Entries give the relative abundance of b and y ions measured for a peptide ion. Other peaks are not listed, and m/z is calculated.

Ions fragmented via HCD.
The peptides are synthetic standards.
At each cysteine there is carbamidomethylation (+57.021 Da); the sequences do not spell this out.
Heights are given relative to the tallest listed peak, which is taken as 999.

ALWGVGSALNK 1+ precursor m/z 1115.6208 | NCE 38
m=147.113 i=110 [y1]
m=185.128 i=160 [b2]
m=261.156 i=539 [y2]
m=371.208 i=130 [b3]
m=374.240 i=230 [y3]
m=428.229 i=999 [b4]
m=445.277 i=170 [y4]
m=527.298 i=110 [b5]
m=532.309 i=110 [y5]
m=584.319 i=80 [b6]
m=589.330 i=270 [y6]
m=671.351 i=80 [b7]
m=688.399 i=60 [y7]
m=742.388 i=30 [b8]
m=745.420 i=130 [y8]
m=931.500 i=60 [y9]
m=1044.584 i=10 [y10]

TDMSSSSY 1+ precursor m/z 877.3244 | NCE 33
m=182.081 i=230 [y1]
m=217.082 i=999 [b2]
m=269.113 i=460 [y2]
m=348.122 i=470 [b3]
m=356.145 i=60 [y3]
m=435.154 i=290 [b4]
m=522.186 i=100 [b5]
m=609.218 i=50 [b6]

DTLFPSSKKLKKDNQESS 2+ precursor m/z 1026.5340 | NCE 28
m=330.166 i=333 [b3]
m=477.234 i=111 [b4]
m=788.420 i=999 [y14²⁺]
m=807.348 i=222 [y7]
m=861.955 i=444 [y15²⁺]
m=865.975 i=222 [b15²⁺]
m=918.497 i=111 [y16²⁺]
m=930.497 i=555 [b16²⁺]
m=969.021 i=444 [y17²⁺]
m=974.013 i=444 [b17²⁺]

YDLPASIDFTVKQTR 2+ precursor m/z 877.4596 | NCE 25
m=279.098 i=71 [b2]
m=681.872 i=999 [y12²⁺]
m=738.414 i=500 [y13²⁺]
m=879.505 i=143 [y7]
m=994.532 i=143 [y8]
m=1194.648 i=71 [y10]
m=1362.738 i=143 [y12]

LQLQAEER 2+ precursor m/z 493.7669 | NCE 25
m=175.119 i=20 [y1]
m=242.150 i=579 [b2]
m=304.162 i=60 [y2]
m=355.234 i=90 [b3]
m=373.196 i=40 [y6²⁺]
m=433.204 i=50 [y3]
m=437.225 i=80 [y7²⁺]
m=483.293 i=20 [b4]
m=504.241 i=190 [y4]
m=632.300 i=280 [y5]
m=745.384 i=999 [y6]
m=873.442 i=50 [y7]

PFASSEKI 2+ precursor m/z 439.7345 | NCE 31
m=132.102 i=260 [y1]
m=245.128 i=969 [b2]
m=260.197 i=779 [y2]
m=316.166 i=480 [b3]
m=389.239 i=150 [y3]
m=403.198 i=170 [b4]
m=476.271 i=190 [y4]
m=490.230 i=90 [b5]
m=563.304 i=380 [y5]
m=619.272 i=110 [b6]
m=634.341 i=969 [y6]
m=747.367 i=80 [b7]
m=781.409 i=999 [y7]

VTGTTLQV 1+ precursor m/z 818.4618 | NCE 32
m=118.086 i=27 [y1]
m=201.123 i=554 [b2]
m=246.145 i=999 [y2]
m=258.145 i=95 [b3]
m=460.240 i=270 [b5]
m=561.324 i=27 [y5]
m=573.324 i=648 [b6]
m=618.346 i=40 [y6]
m=701.383 i=391 [b7]
m=719.393 i=122 [y7]

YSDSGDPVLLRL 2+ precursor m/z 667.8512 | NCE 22
m=251.103 i=280 [b2]
m=288.203 i=230 [y2]
m=355.750 i=10 [y6²⁺]
m=366.130 i=160 [b3]
m=401.287 i=160 [y3]
m=453.162 i=150 [b4]
m=510.183 i=60 [b5]
m=514.371 i=210 [y4]
m=542.803 i=80 [y10²⁺]
m=586.320 i=90 [y11²⁺]
m=602.304 i=230 [b11²⁺]
m=613.440 i=20 [y5]
m=625.210 i=599 [b6]
m=710.492 i=999 [y6]
m=821.331 i=140 [b8]
m=825.519 i=160 [y7]
m=882.541 i=320 [y8]
m=934.415 i=100 [b9]
m=969.573 i=260 [y9]
m=1047.499 i=140 [b10]
m=1084.600 i=470 [y10]
m=1171.632 i=170 [y11]